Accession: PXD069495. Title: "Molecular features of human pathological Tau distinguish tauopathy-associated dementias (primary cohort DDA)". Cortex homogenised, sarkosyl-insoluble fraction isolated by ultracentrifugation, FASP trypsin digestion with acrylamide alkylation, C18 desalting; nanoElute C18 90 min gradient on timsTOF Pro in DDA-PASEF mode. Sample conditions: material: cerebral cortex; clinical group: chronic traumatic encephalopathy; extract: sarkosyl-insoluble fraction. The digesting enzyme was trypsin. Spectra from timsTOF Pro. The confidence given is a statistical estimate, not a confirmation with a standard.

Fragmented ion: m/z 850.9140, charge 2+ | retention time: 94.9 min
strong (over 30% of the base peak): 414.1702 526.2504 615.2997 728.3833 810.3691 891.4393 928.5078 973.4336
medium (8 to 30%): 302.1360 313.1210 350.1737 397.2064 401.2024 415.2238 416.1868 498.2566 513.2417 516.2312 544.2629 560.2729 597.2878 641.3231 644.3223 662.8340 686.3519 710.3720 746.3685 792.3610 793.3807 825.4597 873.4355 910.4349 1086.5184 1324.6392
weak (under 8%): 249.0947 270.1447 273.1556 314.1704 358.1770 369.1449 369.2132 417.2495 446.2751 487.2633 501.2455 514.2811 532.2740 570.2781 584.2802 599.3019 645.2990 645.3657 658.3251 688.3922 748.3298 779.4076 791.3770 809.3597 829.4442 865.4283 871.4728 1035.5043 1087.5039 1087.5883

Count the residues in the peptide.
Length: 15 residues.

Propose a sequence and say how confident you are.
DVVTEAIYPEAVTM(+15.99)F (confidence 0.99)

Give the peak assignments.
302.1360 = internal-TEA; 313.1210 = y2; 314.1704 = b3; 350.1737 = y3-CH4SO; 397.2064 = b4-H2O; 401.2024 = internal-VTEA; 414.1702 = y3; 415.2238 = b4; 498.2566 = internal-PEAVT; 513.2417 = y4; 526.2504 = b5-H2O; 544.2629 = b5; 584.2802 = y5; 597.2878 = b6-H2O; 615.2997 = b6; 710.3720 = b7-H2O; 728.3833 = b7; 746.3685 = y7-CH4SO; 792.3610 = y7-H2O; 810.3691 = y7; 873.4355 = b8-H2O; 891.4393 = b8; 973.4336 = y8; 1086.5184 = y9

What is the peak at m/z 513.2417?
Ion: y4. m/z: 513.2417. Corresponds to the last 4 residues (VTMF), charge 1+.

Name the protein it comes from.
Serine/threonine-protein phosphatase 2A 56 kDa regulatory subunit delta isoform (PPP2R5D, Q14738), residues 161 to 175.

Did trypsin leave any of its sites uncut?
No.